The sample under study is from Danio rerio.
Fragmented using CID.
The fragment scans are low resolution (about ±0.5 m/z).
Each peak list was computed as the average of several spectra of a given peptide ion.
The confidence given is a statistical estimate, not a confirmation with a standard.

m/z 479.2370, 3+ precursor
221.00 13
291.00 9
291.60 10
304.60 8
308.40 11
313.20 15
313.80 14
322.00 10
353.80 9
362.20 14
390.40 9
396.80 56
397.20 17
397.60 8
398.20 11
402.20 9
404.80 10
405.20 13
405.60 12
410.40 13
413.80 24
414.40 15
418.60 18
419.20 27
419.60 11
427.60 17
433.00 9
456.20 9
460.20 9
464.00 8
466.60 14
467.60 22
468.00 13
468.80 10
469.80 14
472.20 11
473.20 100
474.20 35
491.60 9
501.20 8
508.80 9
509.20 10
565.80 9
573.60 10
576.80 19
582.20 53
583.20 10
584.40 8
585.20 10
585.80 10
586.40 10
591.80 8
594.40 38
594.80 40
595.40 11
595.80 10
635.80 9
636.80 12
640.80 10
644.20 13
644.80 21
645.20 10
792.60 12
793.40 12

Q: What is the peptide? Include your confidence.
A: FTGHNSPLYQGSK (0.99)

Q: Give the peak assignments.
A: {"y3": 291.00, "y7²⁺ or y11³⁺": 396.80, "y4": 419.20, "prec-H2O³⁺": 473.20, "b9²⁺": 509.20, "y10²⁺": 565.80, "y5": 582.20, "y5+i": 583.20, "y11²⁺": 594.40, "b6": 644.20, "y12²⁺": 644.80}

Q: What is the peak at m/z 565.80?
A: The identity of the m/z 565.80 peak is y10²⁺: the last 10 residues (HNSPLYQGSK), charge 2+.

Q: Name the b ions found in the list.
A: b6 and b9.